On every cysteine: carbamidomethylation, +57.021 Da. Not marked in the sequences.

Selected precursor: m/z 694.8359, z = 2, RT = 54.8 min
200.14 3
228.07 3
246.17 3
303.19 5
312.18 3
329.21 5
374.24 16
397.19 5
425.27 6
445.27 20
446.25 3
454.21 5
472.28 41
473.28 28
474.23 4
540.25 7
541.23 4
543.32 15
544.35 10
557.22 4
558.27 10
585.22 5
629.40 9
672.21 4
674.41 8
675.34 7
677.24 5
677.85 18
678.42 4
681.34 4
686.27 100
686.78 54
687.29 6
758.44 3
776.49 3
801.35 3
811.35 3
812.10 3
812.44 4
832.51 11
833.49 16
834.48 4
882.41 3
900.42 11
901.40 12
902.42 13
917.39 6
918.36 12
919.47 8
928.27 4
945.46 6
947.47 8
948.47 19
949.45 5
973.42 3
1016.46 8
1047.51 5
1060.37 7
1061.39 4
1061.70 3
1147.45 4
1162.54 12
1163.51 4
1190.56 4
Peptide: QAEIDGTMAPEVK
Assignment confidence: very strong
Modifications: none
Elemental formula: C58H97N15O22S
Precursor mass error: -5.8 ppm
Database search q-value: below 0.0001
From protein: Uncharacterized protein (AB1Y20_004177, A0AB34J760)
Protein positions: 71-83
Observed mass: 1387.657 Da
Residues whose order the peaks leave open: Q1-A2, G6-T7, P10-E11, V12-K13
Fragment matches:
mz,ion
246.17,y2
472.28,y4
543.32,y5
674.41,y6
832.51,y8
947.47,y9
200.14,b2
329.21,b3
557.22,b5
917.39,b9
454.21,y4-H2O
758.44,y7-NH3
312.18,b3-NH3
425.27,b4-NH3
540.25,b5-NH3
900.42,b9-NH3
686.27,prec-H2O 2+
686.78,prec-NH3 2+

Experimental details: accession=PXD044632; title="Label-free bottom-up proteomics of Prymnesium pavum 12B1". organism=Prymnesium parvum. Conditions of this sample: strain: 12B1; material: lyophilized cell pellet; extract: tryptic peptides (urea/SDS lysate). Digest: trypsin. Which instrument and fragmentation? Orbitrap Fusion and CID. MS2 resolution: low (0.5 m/z tolerance).